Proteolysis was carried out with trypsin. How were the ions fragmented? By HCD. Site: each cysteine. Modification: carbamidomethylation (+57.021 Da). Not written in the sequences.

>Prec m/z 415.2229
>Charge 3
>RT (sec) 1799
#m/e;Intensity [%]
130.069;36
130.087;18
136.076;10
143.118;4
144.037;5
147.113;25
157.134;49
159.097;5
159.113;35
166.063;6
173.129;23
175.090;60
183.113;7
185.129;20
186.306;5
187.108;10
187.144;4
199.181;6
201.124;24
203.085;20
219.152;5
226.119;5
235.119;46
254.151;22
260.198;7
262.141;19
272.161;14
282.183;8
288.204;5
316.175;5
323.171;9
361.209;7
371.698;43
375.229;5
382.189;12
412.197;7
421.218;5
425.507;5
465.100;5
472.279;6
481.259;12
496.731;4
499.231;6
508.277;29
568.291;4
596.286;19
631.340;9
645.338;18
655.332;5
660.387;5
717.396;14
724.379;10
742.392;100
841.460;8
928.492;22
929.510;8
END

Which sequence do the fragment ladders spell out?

Precursor (3+) at m/z 415.2229: neutral mass 1242.647 Da.

Take water plus a proton (19.018) as the start and read the y series from the C-terminus:
y1 147.113: +128.095 = K
y2 262.141: +115.028 = D
y3 361.209: +99.068 = V
y4 508.277: +147.068 = F
y5 645.338: +137.061 = H
y6 742.392: +97.054 = P
y7 841.460: +99.068 = V
y8 928.492: +87.032 = S
Between the last y ion and the whole peptide (MH+): 315.16 = a gap (residues unknown)

b ladder, read from the N-terminal end, beginning with a proton (1.007):
b2 203.085: +202.078 = tentatively A + M, or D + S, or T + T, order unknown
b3 316.175: +113.090 = L/I

Partial sequence: [gap 202.078]LSVPHFVDK. Read L as L or I.

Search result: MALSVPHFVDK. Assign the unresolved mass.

- MA: calculated 202.078, observed 202.078
Whole peptide: calculated 1242.643 Da, measured 1242.647.

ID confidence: very strong, 99%
Fragment ions: {"147.11": "y1 +K", "262.14": "y2 +D", "361.21": "y3 +V", "508.28": "y4 +F", "645.34": "y5 +H", "323.17": "y5(2+)", "742.39": "y6 +P", "371.70": "y6(2+)", "841.46": "y7 +V", "928.49": "y8 +S", "203.09": "b2 +MA", "316.18": "b3 +L", "130.09": "y1-17", "724.38": "y6-18", "175.09": "a2", "157.13": "int AL-28", "159.11": "int SV-28", "173.13": "int LS-28", "183.11": "int LS-18", "185.13": "int AL", "187.11": "int SV", "201.12": "int LS", "235.12": "int PH", "254.15": "int ALS-18", "272.16": "int ALS", "382.19": "int PHF", "421.22": "int SVPH", "481.26": "int VPHF", "499.23": "int HFVD", "596.29": "int PHFVD"}